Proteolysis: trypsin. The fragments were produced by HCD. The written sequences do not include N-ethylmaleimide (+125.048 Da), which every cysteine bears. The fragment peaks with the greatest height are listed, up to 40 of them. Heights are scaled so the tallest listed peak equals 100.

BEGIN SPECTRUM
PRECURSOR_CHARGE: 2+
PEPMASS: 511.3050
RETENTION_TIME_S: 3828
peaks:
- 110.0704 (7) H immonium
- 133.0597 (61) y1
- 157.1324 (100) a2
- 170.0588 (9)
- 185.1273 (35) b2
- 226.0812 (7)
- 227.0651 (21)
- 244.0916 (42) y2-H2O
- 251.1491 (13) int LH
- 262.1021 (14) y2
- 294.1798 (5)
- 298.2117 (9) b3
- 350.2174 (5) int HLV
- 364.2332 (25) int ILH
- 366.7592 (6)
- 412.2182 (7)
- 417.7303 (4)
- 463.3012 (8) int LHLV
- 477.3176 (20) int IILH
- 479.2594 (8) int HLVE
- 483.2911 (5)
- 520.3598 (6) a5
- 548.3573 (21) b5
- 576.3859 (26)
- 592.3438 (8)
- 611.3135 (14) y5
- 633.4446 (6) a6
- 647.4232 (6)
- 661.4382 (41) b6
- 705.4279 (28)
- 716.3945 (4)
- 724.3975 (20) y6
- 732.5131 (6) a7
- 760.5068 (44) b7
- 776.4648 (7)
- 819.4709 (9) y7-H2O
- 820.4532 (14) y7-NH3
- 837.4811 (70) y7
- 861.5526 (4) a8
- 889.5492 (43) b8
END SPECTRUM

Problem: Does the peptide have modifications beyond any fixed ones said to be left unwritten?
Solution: Modifications to report: none.

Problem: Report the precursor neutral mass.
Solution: Multiplying (m/z − 1.00728) by 2 gives a neutral mass of 1020.595 Da.

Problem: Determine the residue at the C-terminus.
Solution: Asparagine, written N.

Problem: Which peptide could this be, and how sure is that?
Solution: AIILHLVEN (prob. 0.99)

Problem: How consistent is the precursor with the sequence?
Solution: Taking 511.3057 as the calculated m/z, the error equals -1.3 ppm.

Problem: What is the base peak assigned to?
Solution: At m/z 157.1324: a2, corresponding to the first 2 residues (AI), charge 1+, minus CO.

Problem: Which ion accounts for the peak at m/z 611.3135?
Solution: The identity of the m/z 611.3135 peak is y5: the last 5 residues (HLVEN), charge 1+.